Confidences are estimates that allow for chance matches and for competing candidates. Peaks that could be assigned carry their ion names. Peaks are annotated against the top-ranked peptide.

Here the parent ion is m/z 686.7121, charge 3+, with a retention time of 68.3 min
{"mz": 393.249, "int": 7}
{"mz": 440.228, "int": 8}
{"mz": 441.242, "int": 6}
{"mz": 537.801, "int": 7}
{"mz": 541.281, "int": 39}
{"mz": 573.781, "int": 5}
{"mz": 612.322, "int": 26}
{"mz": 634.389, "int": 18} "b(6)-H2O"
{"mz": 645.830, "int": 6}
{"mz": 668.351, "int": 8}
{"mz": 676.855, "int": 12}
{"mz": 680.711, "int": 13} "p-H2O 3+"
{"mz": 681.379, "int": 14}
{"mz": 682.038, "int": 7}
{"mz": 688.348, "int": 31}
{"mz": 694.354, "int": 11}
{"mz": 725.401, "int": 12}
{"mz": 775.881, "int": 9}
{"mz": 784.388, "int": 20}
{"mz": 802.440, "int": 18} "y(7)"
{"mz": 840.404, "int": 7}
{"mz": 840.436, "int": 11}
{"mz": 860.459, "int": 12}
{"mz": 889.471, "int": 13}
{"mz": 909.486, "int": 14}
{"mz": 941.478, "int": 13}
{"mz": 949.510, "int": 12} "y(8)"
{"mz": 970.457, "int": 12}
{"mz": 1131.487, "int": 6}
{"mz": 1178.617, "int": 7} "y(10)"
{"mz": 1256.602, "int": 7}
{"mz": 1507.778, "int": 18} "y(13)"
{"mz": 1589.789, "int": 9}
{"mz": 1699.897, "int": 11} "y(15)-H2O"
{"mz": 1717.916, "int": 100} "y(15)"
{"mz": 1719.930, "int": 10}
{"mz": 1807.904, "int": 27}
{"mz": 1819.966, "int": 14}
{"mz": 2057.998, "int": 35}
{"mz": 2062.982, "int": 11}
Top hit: QIVPITVEQTFINENGKK
Estimated confidence: 90%
Mods: none
Bond coverage: 5 of 17
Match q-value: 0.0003
Residues the ladder does not order: Q1-V3, P4-I5, T6-E8, Q9-T10, I12-K18
Apparently also in the isolation window: SYKEYLEGFTDIATGHAR (3+, m/z 686.67): 541.281 [y(5)]; 612.322 [y(6)]; 725.401 [y(7)]; 784.388 [b(6)]; 840.436 [y(8)]; 941.478 [y(9)]; 970.457 [b(8)]; 1807.904 [y(16)]

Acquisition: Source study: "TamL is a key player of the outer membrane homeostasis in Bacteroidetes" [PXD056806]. Origin (species): Flavobacterium johnsoniae. Protease: trypsin. The spectra were recorded on timsTOF Pro.